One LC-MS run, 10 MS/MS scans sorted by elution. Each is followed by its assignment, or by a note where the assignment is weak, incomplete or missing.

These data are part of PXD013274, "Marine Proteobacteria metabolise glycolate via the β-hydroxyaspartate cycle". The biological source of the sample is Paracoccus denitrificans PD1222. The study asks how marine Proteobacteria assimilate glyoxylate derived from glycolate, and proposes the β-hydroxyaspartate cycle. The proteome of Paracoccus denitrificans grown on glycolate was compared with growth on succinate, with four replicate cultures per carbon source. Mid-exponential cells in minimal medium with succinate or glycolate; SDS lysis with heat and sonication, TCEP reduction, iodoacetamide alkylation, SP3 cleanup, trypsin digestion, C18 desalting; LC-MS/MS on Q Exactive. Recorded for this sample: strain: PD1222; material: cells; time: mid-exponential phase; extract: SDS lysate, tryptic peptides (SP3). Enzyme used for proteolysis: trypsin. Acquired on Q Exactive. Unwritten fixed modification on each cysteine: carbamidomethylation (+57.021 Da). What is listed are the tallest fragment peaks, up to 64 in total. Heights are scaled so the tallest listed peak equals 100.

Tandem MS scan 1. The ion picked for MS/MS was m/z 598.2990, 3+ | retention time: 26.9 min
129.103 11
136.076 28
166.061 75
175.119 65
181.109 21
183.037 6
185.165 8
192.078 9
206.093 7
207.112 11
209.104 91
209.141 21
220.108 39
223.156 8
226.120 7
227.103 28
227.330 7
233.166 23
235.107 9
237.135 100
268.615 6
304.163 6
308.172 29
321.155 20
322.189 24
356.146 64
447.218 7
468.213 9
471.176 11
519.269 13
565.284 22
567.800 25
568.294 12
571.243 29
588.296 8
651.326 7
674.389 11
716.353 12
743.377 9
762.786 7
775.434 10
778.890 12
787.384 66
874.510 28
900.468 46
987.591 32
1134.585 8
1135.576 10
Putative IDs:
- VHAYTSPHLAQFHER [almost certain]
Intensity explained: 59%
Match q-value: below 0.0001
Source protein: Dihydrofolate synthase/folylpolyglutamate synthase (Pden_1988, A1B3I6)
Location: 70-84
Precursor neutral mass: 1791.875 Da
Interpreted peaks:
* 136.076 = Y immonium
* 175.119 = y1
* 181.109 = internal HA-CO
* 207.112 = internal AY-CO
* 209.104 = internal HA
* 209.141 = a2
* 235.107 = internal AY
* 237.135 = b2
* 304.163 = y2
* 308.172 = b3
* 321.155 = b6-H2O(2+)
* 322.189 = internal HLA
* 447.218 = b8(2+)
* 519.269 = y8(2+)
* 565.284 = y14(3+)
* 567.800 = y9(2+)
* 588.296 = y4
* 716.353 = y5
* 743.377 = y12(2+)
* 778.890 = y13(2+)
* 787.384 = y6
* 900.468 = y7
* 1134.585 = y9

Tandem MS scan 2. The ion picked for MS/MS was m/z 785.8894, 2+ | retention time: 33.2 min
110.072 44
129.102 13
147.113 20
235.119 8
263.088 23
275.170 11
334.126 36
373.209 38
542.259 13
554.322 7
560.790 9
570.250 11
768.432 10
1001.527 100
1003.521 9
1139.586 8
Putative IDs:
- MMAVHPSAVAATEGAK [highly likely]
Intensity explained: 80%
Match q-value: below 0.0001
Source protein: Pseudouridine synthase (Pden_0790, A1B058)
Location: 210-225
Precursor neutral mass: 1569.764 Da
Interpreted peaks:
* 110.072 = H immonium
* 129.102 = y1-H2O
* 147.113 = y1
* 235.119 = internal HP
* 263.088 = b2
* 275.170 = y3
* 334.126 = b3
* 542.259 = a5
* 560.790 = y12-H2O(2+)
* 570.250 = b5
* 1001.527 = y11

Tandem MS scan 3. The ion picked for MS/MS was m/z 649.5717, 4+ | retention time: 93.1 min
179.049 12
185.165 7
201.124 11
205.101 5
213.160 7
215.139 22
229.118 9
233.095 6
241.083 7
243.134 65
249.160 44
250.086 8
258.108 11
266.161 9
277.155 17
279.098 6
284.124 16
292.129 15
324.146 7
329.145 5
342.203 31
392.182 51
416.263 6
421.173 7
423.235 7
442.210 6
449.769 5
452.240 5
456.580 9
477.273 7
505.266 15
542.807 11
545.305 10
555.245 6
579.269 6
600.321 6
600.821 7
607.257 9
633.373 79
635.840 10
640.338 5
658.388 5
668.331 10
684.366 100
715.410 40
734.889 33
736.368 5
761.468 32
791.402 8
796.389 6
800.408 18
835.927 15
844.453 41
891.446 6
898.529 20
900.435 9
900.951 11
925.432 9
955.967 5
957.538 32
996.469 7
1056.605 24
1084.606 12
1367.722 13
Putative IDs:
- LYDLYQEAMTPADWHKPIFTR [almost certain]
Intensity explained: 65%
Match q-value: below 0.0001
Source protein: N-acetylneuraminate synthase (Pden_3556, A1B7Y2)
Location: 82-102
Precursor neutral mass: 2594.258 Da
Interpreted peaks:
* 201.124 = internal DL-CO
* 205.101 = internal MT-CO
* 229.118 = internal DL
* 233.095 = internal MT
* 249.160 = a2
* 258.108 = internal QE
* 266.161 = internal HK
* 277.155 = b2
* 279.098 = internal YD
* 284.124 = internal PAD
* 292.129 = internal YQ
* 324.146 = internal WH
* 329.145 = internal QEA
* 392.182 = b3
* 421.173 = internal YQE
* 423.235 = y3
* 449.769 = y7(2+)
* 452.240 = internal WHK
* 456.580 = y11(3+)
* 477.273 = a4
* 505.266 = b4
* 542.807 = y8(2+)
* 555.245 = internal YDLY
* 600.321 = y9(2+)
* 600.821 = y9(2+) isotope
* 633.373 = y5
* 635.840 = y10(2+)
* 640.338 = a5
* 668.331 = b5
* 684.366 = y11(2+)
* 734.889 = y12(2+)
* 761.468 = y6
* 791.402 = y13-H2O(2+)
* 796.389 = b6
* 800.408 = y13(2+)
* 835.927 = y14(2+)
* 891.446 = y15-H2O(2+)
* 898.529 = y7
* 925.432 = b7
* 955.967 = y16-NH3(2+)
* 996.469 = b8
* 1084.606 = y8
* 1367.722 = y11
Probable co-eluting peptide: LEVLEGLEQLR, charge 2, m/z 649.87; its peaks: b2 243.134, b3 342.203, y3 416.263, y4 545.305, y5 658.388, y6 715.410, y7 844.453, y8 957.538, y9 1056.605

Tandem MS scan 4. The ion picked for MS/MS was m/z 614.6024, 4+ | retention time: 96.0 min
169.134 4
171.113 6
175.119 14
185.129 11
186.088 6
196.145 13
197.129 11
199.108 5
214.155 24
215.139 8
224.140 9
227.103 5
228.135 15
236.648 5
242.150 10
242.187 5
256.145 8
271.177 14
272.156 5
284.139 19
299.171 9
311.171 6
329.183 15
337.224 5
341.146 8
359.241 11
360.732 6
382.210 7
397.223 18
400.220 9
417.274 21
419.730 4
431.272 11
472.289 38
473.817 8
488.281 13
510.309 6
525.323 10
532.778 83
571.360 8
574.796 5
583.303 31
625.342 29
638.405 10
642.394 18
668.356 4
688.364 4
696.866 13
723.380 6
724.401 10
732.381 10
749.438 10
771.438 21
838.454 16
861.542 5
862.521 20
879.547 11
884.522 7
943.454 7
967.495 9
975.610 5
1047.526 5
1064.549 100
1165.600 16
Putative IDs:
- QILKPWLLAGGLTPENVHEAIR [almost certain]
Intensity explained: 75%
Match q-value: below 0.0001
Source protein: N-(5'-phosphoribosyl)anthranilate isomerase (trpF, A1B8L1)
Location: 157-178
Precursor neutral mass: 2454.380 Da
Interpreted peaks:
* 171.113 = internal GL
* 175.119 = y1
* 185.129 = internal LA
* 186.088 = internal AGG
* 197.129 = internal LT-H2O
* 199.108 = internal TP
* 214.155 = a2
* 215.139 = internal LT
* 224.140 = b2-H2O
* 227.103 = internal PE
* 228.135 = internal GGL
* 242.150 = b2
* 242.187 = internal LK
* 256.145 = internal PW-CO
* 271.177 = y2-NH3
* 284.139 = internal PW
* 299.171 = internal LAGG
* 329.183 = internal GGLT
* 337.224 = b3-H2O
* 341.146 = internal PEN
* 359.241 = y3
* 397.223 = internal PWL
* 419.730 = y7(2+)
* 431.272 = b7-H2O(2+)
* 488.281 = y4
* 510.309 = internal PWLL
* 525.323 = internal LKPW
* 532.778 = y9(2+)
* 583.303 = y10(2+)
* 625.342 = y5
* 668.356 = y12(2+)
* 696.866 = y13(2+)
* 723.380 = y14-H2O(2+)
* 732.381 = y14(2+)
* 749.438 = b6-NH3
* 838.454 = y7
* 861.542 = b7-H2O
* 862.521 = b7-NH3
* 879.547 = b7
* 967.495 = y8
* 975.610 = b8-NH3
* 1047.526 = y9-NH3
* 1064.549 = y9
* 1165.600 = y10

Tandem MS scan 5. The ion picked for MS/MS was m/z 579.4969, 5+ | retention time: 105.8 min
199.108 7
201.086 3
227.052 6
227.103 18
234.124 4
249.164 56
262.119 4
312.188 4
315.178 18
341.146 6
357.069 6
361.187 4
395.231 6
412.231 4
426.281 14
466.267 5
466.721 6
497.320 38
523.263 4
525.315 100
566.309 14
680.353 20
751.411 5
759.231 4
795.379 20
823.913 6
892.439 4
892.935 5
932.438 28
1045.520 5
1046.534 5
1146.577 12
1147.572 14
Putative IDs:
- ASRPLPENFVHAEWITLHDNPFFR [highly likely]
Intensity explained: 73%
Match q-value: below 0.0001
Source protein: Aminopyrimidine aminohydrolase (Pden_3673, A1B896)
Location: 148-171
Precursor neutral mass: 2892.448 Da
Interpreted peaks:
* 199.108 = internal PE-CO
* 201.086 = internal AE
* 227.103 = internal PE
* 234.124 = internal NF-CO
* 262.119 = internal NF
* 315.178 = b3
* 341.146 = internal PEN
* 361.187 = internal NFV
* 412.231 = b4
* 466.721 = y7(2+)
* 497.320 = a5
* 523.263 = y8(2+)
* 525.315 = b5
* 566.309 = y4
* 680.353 = y5
* 751.411 = b7
* 795.379 = y6
* 932.438 = y7
* 1045.520 = y8
* 1146.577 = y9
* 1147.572 = y9 isotope

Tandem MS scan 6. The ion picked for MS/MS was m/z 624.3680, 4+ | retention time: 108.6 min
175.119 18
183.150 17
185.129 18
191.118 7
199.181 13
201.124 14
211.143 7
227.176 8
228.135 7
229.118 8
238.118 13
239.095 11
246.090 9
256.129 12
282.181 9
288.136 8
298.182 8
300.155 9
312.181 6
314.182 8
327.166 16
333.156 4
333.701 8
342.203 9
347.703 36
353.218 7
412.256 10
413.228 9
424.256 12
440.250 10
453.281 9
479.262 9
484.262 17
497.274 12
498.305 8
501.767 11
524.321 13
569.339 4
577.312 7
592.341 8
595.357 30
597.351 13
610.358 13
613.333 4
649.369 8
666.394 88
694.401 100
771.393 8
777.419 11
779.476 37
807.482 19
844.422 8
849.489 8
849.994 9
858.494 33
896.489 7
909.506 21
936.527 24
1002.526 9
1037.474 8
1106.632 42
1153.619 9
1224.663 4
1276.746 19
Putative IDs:
- GGKPIAAALPGTALGIGLELPLATHR [more likely than not]
- GGKPIAAALPGTALGIGLEIPLATHR [less likely]
Mass alone cannot separate the I and L versions.
Precursor neutral mass: 2493.443 Da
Interpreted peaks (best match):
* 175.119 = y1
* 183.150 = internal PI-CO
* 185.129 = internal IA
* 211.143 = internal PI
* 228.135 = internal GIG
* 238.118 = internal PGT-H2O
* 256.129 = internal PGT
* 282.181 = internal PIA
* 298.182 = b7(2+)
* 300.155 = internal GLE
* 312.181 = y2
* 327.166 = internal PGTA
* 333.701 = b8(2+)
* 347.703 = y6(2+)
* 353.218 = internal PIAA
* 413.228 = y3
* 424.256 = internal PIAAA
* 440.250 = internal PGTAL
* 453.281 = b5
* 484.262 = y4
* 497.274 = internal PGTALG
* 524.321 = b6
* 595.357 = b7
* 597.351 = y5
* 610.358 = y11(2+)
* 649.369 = b8-NH3
* 666.394 = b8
* 694.401 = y6
* 779.476 = b9
* 807.482 = y7
* 849.489 = y17-H2O(2+)
* 849.994 = y17-H2O(2+) isotope
* 858.494 = y17(2+)
* 936.527 = y8
* 1106.632 = y10
* 1276.746 = y12

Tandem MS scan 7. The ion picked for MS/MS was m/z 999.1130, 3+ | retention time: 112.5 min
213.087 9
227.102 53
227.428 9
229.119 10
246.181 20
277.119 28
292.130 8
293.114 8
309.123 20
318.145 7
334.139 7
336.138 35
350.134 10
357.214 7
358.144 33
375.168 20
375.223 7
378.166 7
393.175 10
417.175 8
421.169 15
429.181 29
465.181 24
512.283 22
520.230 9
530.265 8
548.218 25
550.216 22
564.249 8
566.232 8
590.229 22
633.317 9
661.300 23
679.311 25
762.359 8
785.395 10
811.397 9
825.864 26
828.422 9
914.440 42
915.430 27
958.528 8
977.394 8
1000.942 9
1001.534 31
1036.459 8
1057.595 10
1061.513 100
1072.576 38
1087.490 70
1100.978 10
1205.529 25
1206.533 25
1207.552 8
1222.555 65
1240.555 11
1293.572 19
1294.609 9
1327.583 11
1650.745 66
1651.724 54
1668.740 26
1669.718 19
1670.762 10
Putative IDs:
- MGFETLVEAGYEPEM[+15.9949]AYFECLHEVK [highly likely]
Intensity explained: 51%
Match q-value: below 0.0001
Source protein: Ketol-acid reductoisomerase (NADP(+)) (ilvC, A1B2W3)
Location: 209-233
Precursor neutral mass: 2994.317 Da
Interpreted peaks:
* 227.102 = internal EP
* 229.119 = internal VE
* 246.181 = y2
* 277.119 = internal FE
* 292.130 = internal AGY
* 293.114 = internal YE
* 334.139 = internal GFE
* 336.138 = b3
* 350.134 = internal GYE
* 357.214 = y3-H2O
* 375.223 = y3
* 378.166 = internal FET
* 421.169 = internal EAGY
* 465.181 = b4
* 512.283 = y4
* 548.218 = b5-H2O
* 566.232 = b5
* 661.300 = b6-H2O
* 679.311 = b6
* 785.395 = y6
* 825.864 = y13-H2O(2+)
* 914.440 = y7
* 1061.513 = y8
* 1207.552 = y9-NH3
* 1327.583 = b12
* 1650.745 = y13-H2O
* 1651.724 = y13-NH3
* 1668.740 = y13

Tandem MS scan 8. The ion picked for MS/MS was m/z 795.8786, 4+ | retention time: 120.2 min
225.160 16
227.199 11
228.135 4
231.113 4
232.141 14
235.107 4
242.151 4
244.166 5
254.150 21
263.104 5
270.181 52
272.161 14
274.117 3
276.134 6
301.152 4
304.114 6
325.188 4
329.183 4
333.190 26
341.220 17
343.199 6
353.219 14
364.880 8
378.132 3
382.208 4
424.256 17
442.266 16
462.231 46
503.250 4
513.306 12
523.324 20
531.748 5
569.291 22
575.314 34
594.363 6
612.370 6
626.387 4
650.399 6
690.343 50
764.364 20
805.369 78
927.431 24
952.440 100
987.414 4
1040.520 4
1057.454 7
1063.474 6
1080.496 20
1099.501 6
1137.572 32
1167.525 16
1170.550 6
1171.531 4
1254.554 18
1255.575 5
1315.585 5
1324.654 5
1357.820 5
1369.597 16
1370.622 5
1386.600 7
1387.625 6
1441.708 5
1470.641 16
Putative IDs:
- GIVATVAGFLAEHGCNITDSSQFDDIETGR [almost certain]
Intensity explained: 70%
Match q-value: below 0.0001
Source protein: Formyltetrahydrofolate deformylase (purU, A1B5A6)
Location: 15-44
Precursor neutral mass: 3179.485 Da
Interpreted peaks:
* 228.135 = internal NI
* 232.141 = y2
* 235.107 = internal FD-CO
* 254.150 = internal VAT-H2O
* 263.104 = internal FD
* 270.181 = b3
* 272.161 = internal VAT
* 276.134 = internal QF
* 304.114 = internal TDS
* 329.183 = internal NIT
* 333.190 = y3
* 341.220 = b4
* 343.199 = internal ATVA
* 378.132 = internal FDD
* 424.256 = b5-H2O
* 442.266 = b5
* 462.231 = y4
* 523.324 = b6-H2O
* 531.748 = y9-H2O(2+)
* 575.314 = y5
* 594.363 = b7-H2O
* 612.370 = b7
* 690.343 = y6
* 805.369 = y7
* 952.440 = y8
* 1063.474 = y9-NH3
* 1080.496 = y9
* 1167.525 = y10
* 1254.554 = y11
* 1369.597 = y12
* 1470.641 = y13

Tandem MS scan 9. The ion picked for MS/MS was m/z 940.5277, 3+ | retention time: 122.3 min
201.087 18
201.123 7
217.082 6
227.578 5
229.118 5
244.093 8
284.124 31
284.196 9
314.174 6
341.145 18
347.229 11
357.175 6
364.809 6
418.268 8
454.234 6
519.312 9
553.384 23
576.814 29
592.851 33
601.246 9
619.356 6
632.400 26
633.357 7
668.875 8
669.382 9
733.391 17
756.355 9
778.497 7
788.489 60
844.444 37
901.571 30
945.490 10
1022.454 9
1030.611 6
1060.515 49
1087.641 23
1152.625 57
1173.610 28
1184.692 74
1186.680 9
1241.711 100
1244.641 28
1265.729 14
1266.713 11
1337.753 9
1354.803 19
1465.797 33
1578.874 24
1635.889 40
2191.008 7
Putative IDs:
- LAVLRPQMQDIAELGPGEIGVLTASIK [almost certain]
Intensity explained: 75%
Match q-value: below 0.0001
Source protein: Elongation factor 4 (lepA, A1BAD7)
Location: 255-281
Precursor neutral mass: 2818.561 Da
Interpreted peaks:
* 201.087 = internal AE
* 201.123 = y4-NH3(2+)
* 229.118 = internal DI
* 244.093 = internal QD
* 284.124 = internal PGE
* 284.196 = b3
* 314.174 = internal IAE
* 341.145 = internal GPGE
* 347.229 = y3
* 357.175 = internal QDI
* 418.268 = y4
* 454.234 = internal PGEIG
* 519.312 = y5
* 553.384 = b5
* 576.814 = b10(2+)
* 592.851 = y12(2+)
* 632.400 = y6
* 633.357 = b11(2+)
* 668.875 = b12(2+)
* 669.382 = y14-NH3(2+)
* 733.391 = b13(2+)
* 778.497 = b7
* 788.489 = y8
* 901.571 = y9
* 1030.611 = y10
* 1087.641 = y11
* 1152.625 = b10
* 1184.692 = y12
* 1241.711 = y13
* 1354.803 = y14
* 1465.797 = b13
* 1578.874 = b14
* 1635.889 = b15

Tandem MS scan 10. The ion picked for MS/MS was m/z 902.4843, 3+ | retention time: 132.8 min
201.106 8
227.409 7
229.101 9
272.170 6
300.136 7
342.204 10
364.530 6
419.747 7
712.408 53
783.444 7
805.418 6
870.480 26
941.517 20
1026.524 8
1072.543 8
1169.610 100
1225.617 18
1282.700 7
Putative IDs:
- LLDLGEWQAAQVVLPMASAPAQALGR [highly likely]
Intensity explained: 90%
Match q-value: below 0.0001
Source protein: Lytic transglycosylase, catalytic (Pden_0705, A1AZX3)
Location: 179-204
Precursor neutral mass: 2704.431 Da
Interpreted peaks:
* 201.106 = internal PM-CO
* 229.101 = internal PM
* 300.136 = internal PMA
* 342.204 = b3
* 712.408 = y7
* 783.444 = y8
* 870.480 = y9
* 941.517 = y10
* 1026.524 = b9
* 1072.543 = y11
* 1169.610 = y12
* 1225.617 = b11
* 1282.700 = y13